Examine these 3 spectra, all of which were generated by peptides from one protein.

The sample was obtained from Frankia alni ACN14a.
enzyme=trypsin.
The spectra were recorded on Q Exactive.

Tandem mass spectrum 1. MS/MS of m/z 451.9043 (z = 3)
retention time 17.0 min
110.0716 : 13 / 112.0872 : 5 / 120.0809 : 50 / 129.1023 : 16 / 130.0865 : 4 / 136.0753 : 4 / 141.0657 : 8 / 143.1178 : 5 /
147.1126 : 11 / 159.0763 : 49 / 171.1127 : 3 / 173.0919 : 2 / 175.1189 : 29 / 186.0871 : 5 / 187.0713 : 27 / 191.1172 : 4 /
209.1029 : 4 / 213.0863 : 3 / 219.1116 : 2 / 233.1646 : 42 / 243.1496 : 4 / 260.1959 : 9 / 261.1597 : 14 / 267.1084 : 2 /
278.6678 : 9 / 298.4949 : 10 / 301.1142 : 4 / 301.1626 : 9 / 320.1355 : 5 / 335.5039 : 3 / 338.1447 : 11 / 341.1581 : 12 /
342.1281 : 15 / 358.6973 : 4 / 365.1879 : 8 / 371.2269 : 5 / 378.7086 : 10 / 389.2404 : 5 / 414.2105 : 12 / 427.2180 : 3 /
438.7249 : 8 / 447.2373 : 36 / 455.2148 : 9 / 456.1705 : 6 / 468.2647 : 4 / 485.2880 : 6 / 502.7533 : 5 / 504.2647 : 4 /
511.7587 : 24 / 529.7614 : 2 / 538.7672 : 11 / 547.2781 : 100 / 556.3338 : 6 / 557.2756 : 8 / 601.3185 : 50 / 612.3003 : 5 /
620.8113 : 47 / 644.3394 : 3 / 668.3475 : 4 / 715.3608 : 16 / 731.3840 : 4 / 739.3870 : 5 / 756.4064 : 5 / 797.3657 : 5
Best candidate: LFAEHAEAPGRR (0.99)
Fragment assignments:
110.0716 : 13 immonium H / 112.0872 : 5 immonium R-NH3 / 120.0809 : 50 immonium F / 129.1023 : 16 unassigned / 130.0865 : 4 unassigned / 136.0753 : 4 unassigned / 141.0657 : 8 unassigned / 143.1178 : 5 unassigned /
147.1126 : 11 unassigned / 159.0763 : 49 unassigned / 171.1127 : 3 unassigned / 173.0919 : 2 unassigned / 175.1189 : 29 y1 / 186.0871 : 5 unassigned / 187.0713 : 27 unassigned / 191.1172 : 4 int(FA-CO) /
209.1029 : 4 int(HA) / 213.0863 : 3 unassigned / 219.1116 : 2 int(FA) / 233.1646 : 42 a2 / 243.1496 : 4 y4^2+ / 260.1959 : 9 unassigned / 261.1597 : 14 b2 / 267.1084 : 2 int(EH) /
278.6678 : 9 y5^2+ / 298.4949 : 10 unassigned / 301.1142 : 4 unassigned / 301.1626 : 9 unassigned / 320.1355 : 5 int(AEH-H2O) / 335.5039 : 3 unassigned / 338.1447 : 11 int(AEH) / 341.1581 : 12 unassigned /
342.1281 : 15 unassigned / 358.6973 : 4 unassigned / 365.1879 : 8 y10^3+ / 371.2269 : 5 unassigned / 378.7086 : 10 y7^2+ / 389.2404 : 5 unassigned / 414.2105 : 12 y11^3+ / 427.2180 : 3 unassigned /
438.7249 : 8 y8-NH3^2+ / 447.2373 : 36 y8^2+ / 455.2148 : 9 unassigned / 456.1705 : 6 unassigned / 468.2647 : 4 y4-NH3 / 485.2880 : 6 y4 / 502.7533 : 5 y9-H2O^2+ / 504.2647 : 4 unassigned /
511.7587 : 24 y9^2+ / 529.7614 : 2 unassigned / 538.7672 : 11 y10-NH3^2+ / 547.2781 : 100 y10^2+ / 556.3338 : 6 y5 / 557.2756 : 8 unassigned / 601.3185 : 50 unassigned / 612.3003 : 5 y11-NH3^2+ /
620.8113 : 47 y11^2+ / 644.3394 : 3 unassigned / 668.3475 : 4 y6-NH3 / 715.3608 : 16 unassigned / 731.3840 : 4 unassigned / 739.3870 : 5 y7-NH3 / 756.4064 : 5 y7 / 797.3657 : 5 unassigned
Looks chimeric with: DANPDEIK, 2+, precursor 451.22. Ions: y1 147.1126, b2 187.0713, y2 260.1959, b3 301.1142, y3 389.2404, y4 504.2647, y5 601.3185, y6 715.3608

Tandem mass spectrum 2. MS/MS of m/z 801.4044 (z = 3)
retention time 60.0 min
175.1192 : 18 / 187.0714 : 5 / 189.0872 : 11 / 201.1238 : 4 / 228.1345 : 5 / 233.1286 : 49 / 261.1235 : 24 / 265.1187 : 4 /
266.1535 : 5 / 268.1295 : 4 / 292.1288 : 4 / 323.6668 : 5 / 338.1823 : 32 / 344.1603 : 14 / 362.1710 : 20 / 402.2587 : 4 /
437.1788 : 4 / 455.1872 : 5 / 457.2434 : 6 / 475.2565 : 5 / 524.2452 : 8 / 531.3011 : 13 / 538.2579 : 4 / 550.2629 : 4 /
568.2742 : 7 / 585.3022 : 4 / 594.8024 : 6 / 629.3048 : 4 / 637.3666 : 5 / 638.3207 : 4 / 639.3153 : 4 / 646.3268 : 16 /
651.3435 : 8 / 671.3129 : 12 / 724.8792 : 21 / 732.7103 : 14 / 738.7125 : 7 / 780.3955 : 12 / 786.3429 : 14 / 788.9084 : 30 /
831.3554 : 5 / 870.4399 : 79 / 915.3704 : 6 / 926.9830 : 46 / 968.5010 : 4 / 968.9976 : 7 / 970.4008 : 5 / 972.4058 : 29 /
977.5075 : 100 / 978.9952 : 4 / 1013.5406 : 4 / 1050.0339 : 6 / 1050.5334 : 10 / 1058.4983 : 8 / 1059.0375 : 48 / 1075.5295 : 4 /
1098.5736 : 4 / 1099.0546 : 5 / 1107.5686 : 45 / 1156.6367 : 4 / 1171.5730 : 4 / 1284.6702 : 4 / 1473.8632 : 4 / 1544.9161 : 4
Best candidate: TSPYTLYQFLINLSDDEARR (0.99)
Fragment assignments:
175.1192 : 18 y1 / 187.0714 : 5 unassigned / 189.0872 : 11 b2 / 201.1238 : 4 int(LS) / 228.1345 : 5 int(IN) / 233.1286 : 49 int(PY-CO) / 261.1235 : 24 int(PY) / 265.1187 : 4 int(YT) /
266.1535 : 5 y4^2+ / 268.1295 : 4 b3-H2O / 292.1288 : 4 int(YQ) / 323.6668 : 5 y5^2+ / 338.1823 : 32 unassigned / 344.1603 : 14 int(PYT-H2O) / 362.1710 : 20 int(PYT) / 402.2587 : 4 y3 /
437.1788 : 4 unassigned / 455.1872 : 5 unassigned / 457.2434 : 6 unassigned / 475.2565 : 5 int(PYTL) / 524.2452 : 8 unassigned / 531.3011 : 13 y4 / 538.2579 : 4 y9^2+ / 550.2629 : 4 unassigned /
568.2742 : 7 unassigned / 585.3022 : 4 unassigned / 594.8024 : 6 y10^2+ / 629.3048 : 4 y5-NH3 / 637.3666 : 5 unassigned / 638.3207 : 4 int(PYTLY) / 639.3153 : 4 unassigned / 646.3268 : 16 y5 /
651.3435 : 8 y11^2+ / 671.3129 : 12 unassigned / 724.8792 : 21 y12^2+ / 732.7103 : 14 unassigned / 738.7125 : 7 y18^3+ / 780.3955 : 12 y13-NH3^2+ / 786.3429 : 14 unassigned / 788.9084 : 30 y13^2+ /
831.3554 : 5 y7-NH3 / 870.4399 : 79 y14^2+ / 915.3704 : 6 unassigned / 926.9830 : 46 y15^2+ / 968.5010 : 4 y16-H2O^2+ / 968.9976 : 7 y16-NH3^2+ / 970.4008 : 5 unassigned / 972.4058 : 29 unassigned /
977.5075 : 100 y16^2+ / 978.9952 : 4 unassigned / 1013.5406 : 4 unassigned / 1050.0339 : 6 y17-H2O^2+ / 1050.5334 : 10 y17-NH3^2+ / 1058.4983 : 8 unassigned / 1059.0375 : 48 y17^2+ / 1075.5295 : 4 unassigned /
1098.5736 : 4 unassigned / 1099.0546 : 5 y18-NH3^2+ / 1107.5686 : 45 y18^2+ / 1156.6367 : 4 unassigned / 1171.5730 : 4 y10-NH3 / 1284.6702 : 4 unassigned / 1473.8632 : 4 unassigned / 1544.9161 : 4 unassigned

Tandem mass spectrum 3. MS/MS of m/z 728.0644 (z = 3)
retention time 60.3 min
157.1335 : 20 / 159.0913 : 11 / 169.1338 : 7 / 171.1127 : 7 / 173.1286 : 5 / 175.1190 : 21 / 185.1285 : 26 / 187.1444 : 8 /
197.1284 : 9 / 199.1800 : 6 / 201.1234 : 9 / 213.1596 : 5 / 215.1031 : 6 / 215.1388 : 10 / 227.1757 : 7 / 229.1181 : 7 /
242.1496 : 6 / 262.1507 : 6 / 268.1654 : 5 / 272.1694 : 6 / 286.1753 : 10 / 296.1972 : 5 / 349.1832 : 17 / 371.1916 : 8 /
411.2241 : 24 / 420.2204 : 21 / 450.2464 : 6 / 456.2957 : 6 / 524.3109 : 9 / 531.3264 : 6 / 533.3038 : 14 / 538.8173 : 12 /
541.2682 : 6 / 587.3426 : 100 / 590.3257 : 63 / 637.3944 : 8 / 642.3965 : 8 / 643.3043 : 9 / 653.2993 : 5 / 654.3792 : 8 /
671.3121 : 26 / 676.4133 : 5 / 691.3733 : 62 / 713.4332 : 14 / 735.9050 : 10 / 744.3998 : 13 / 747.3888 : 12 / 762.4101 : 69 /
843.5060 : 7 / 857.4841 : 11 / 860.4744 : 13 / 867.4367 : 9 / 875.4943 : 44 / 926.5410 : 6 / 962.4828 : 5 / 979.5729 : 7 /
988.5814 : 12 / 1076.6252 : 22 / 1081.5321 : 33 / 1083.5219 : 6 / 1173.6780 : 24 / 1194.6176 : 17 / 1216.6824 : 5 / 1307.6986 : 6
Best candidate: LAADGGWPVVDLLLATGLASSR (0.99)
Fragment assignments:
157.1335 : 20 a2 / 159.0913 : 11 immonium W / 169.1338 : 7 int(PV-CO) / 171.1127 : 7 unassigned / 173.1286 : 5 unassigned / 175.1190 : 21 y1 / 185.1285 : 26 b2 / 187.1444 : 8 unassigned /
197.1284 : 9 int(PV) / 199.1800 : 6 int(LL-CO) / 201.1234 : 9 int(DL-CO) / 213.1596 : 5 unassigned / 215.1031 : 6 int(VD) / 215.1388 : 10 unassigned / 227.1757 : 7 int(LL) / 229.1181 : 7 int(DL) /
242.1496 : 6 int(GLA) / 262.1507 : 6 y2 / 268.1654 : 5 int(LAT-H2O) / 272.1694 : 6 unassigned / 286.1753 : 10 int(LAT) / 296.1972 : 5 int(PVV) / 349.1832 : 17 y3 / 371.1916 : 8 b4 /
411.2241 : 24 int(PVVD) / 420.2204 : 21 y4 / 450.2464 : 6 unassigned / 456.2957 : 6 unassigned / 524.3109 : 9 int(PVVDL) / 531.3264 : 6 unassigned / 533.3038 : 14 y5 / 538.8173 : 12 unassigned /
541.2682 : 6 unassigned / 587.3426 : 100 unassigned / 590.3257 : 63 y6 / 637.3944 : 8 int(PVVDLL) / 642.3965 : 8 unassigned / 643.3043 : 9 unassigned / 653.2993 : 5 b7-H2O / 654.3792 : 8 unassigned /
671.3121 : 26 b7 / 676.4133 : 5 unassigned / 691.3733 : 62 y7 / 713.4332 : 14 unassigned / 735.9050 : 10 unassigned / 744.3998 : 13 y8-H2O / 747.3888 : 12 unassigned / 762.4101 : 69 y8 /
843.5060 : 7 unassigned / 857.4841 : 11 y9-H2O / 860.4744 : 13 unassigned / 867.4367 : 9 b9 / 875.4943 : 44 y9 / 926.5410 : 6 unassigned / 962.4828 : 5 unassigned / 979.5729 : 7 unassigned /
988.5814 : 12 y10 / 1076.6252 : 22 unassigned / 1081.5321 : 33 b11 / 1083.5219 : 6 unassigned / 1173.6780 : 24 unassigned / 1194.6176 : 17 b12 / 1216.6824 : 5 y12 / 1307.6986 : 6 b13
Looks chimeric with: GLLPPGFVLLGFAR, 2+, precursor 728.94. Ions: b2 171.1127, y4 450.2464, y6 676.4133, y9 979.5729, y10 1076.6252, y11 1173.6780

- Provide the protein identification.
  Tyrosine--tRNA ligase (tyrS, Q0RCE1).

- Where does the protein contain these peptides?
  TSPYTLYQFLINLSDDEARR (251-270), LFAEHAEAPGRR (286-297), LAADGGWPVVDLLLATGLASSR (357-378).

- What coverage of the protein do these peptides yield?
  Coverage by residue: 54 of 429 (13%).